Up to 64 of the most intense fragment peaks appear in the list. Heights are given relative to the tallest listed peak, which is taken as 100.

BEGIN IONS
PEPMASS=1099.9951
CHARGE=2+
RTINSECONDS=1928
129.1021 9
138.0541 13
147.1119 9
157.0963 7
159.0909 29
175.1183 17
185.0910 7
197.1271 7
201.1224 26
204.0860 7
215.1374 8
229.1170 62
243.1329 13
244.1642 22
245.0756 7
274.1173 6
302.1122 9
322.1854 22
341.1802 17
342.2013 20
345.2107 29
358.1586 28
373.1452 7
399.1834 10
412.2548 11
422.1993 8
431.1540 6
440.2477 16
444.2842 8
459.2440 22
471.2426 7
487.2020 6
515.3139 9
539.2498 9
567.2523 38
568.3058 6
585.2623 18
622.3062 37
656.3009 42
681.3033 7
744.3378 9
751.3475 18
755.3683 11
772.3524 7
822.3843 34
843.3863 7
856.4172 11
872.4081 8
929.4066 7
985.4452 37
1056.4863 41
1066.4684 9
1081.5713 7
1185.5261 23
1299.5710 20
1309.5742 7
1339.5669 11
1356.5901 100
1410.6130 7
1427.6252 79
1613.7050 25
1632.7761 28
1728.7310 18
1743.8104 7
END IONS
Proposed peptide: VELEDWAGNEAYAEYHFR
Conf.: 99%
Formula: C100H135N25O32 | Theoretical neutral mass: 2197.9705 Da | Share of listed intensity explained: 64% | Bond coverage: 16 of 17 | From protein: Fibrinogen alpha chain (FGA, P02671) | Location: 726-743 | Protein's organism: Homo sapiens | Residues the ladder does not order: V1-E2
What each peak is: 159.0909: immonium W, 175.1183: y1, 201.1224: a2, 215.1374: int(EL-28), 229.1170: b2, 243.1329: int(EL), 245.0756: int(ED), 274.1173: int(DW-28), 302.1122: int(DW), 322.1854: y2, 342.2013: b3, 358.1586: int(LED), 431.1540: int(EDW), 459.2440: y3, 471.2426: b4, 487.2020: int(ELED), 622.3062: y4, 751.3475: y5, 772.3524: b6, 822.3843: y6, 843.3863: b7, 985.4452: y7, 1056.4863: y8, 1185.5261: y9, 1299.5710: y10, 1339.5669: y11-17, 1356.5901: y11, 1427.6252: y12, 1613.7050: y13, 1728.7310: y14

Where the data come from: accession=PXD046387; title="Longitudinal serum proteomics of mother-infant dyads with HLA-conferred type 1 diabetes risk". Sample organism: Homo sapiens. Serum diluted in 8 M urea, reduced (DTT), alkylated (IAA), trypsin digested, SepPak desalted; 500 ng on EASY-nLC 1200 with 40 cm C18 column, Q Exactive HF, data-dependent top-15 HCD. Experimental condition: material: cord blood serum; clinical group: HLA-conferred type 1 diabetes risk; time: birth. Digestion protease: trypsin. Fragmentation: HCD; instrument: Q Exactive HF.